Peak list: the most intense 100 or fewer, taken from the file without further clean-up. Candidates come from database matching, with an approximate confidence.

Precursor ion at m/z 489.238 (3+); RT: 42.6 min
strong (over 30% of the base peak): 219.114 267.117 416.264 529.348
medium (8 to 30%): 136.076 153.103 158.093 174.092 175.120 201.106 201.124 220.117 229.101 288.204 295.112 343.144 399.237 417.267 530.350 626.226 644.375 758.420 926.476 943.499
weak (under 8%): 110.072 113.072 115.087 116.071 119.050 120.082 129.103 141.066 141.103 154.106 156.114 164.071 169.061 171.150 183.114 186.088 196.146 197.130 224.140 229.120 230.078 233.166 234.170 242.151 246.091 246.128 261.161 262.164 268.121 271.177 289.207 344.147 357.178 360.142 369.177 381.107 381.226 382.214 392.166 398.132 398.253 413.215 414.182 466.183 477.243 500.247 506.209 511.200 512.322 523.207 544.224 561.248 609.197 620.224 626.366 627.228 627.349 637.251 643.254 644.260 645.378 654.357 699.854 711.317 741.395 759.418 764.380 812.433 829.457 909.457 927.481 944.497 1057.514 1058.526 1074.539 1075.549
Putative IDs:
#1 YMPMNANDLQLR - very strong, 99%
Modified residues: none
Calculated monoisotopic mass: 1464.6854 Da
Source protein: Tyrosine-protein kinase BTK (BTK, Q06187)
Protein positions: 225-236
Species: Homo sapiens
What each peak is:
175.12  y1
288.20  y2
416.26  y3
529.35  y4
644.38  y5
758.42  y6
829.46  y7
943.50  y8
1074.54  y9
295.11  b2
392.17  b3
523.21  b4
637.25  b5
158.09  y1-17
271.18  y2-17
398.25  y3-18
399.24  y3-17
512.32  y4-17
626.37  y5-18
627.35  y5-17
741.40  y6-17
812.43  y7-17
926.48  y8-17
1057.51  y9-17
620.22  b5-17
267.12  a2
186.09  int(NA)
201.11  int(MP-28)
201.12  int(DL-28)
229.10  int(MP)
229.12  int(DL)
230.08  int(ND)
242.15  int(LQ)
246.09  int(MN)
343.14  int(PMN)
357.18  int(DLQ)
360.14  int(MPM)
414.18  int(PMNA)
643.25  int(PMNAND)
136.08  Y immonium
268.12  a2 iso1
289.21  y2 iso1
344.15  int(PMN) iso1
417.27  y3 iso1
530.35  y4 iso1
644.26  int(PMNAND) iso1
645.38  y5 iso1
759.42  y6 iso1
927.48  y8-17 iso1
944.50  y8 iso1
1058.53  y9-17 iso1
1075.55  y9 iso1

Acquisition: Organism: Homo sapiens. Precursors were fragmented using HCD.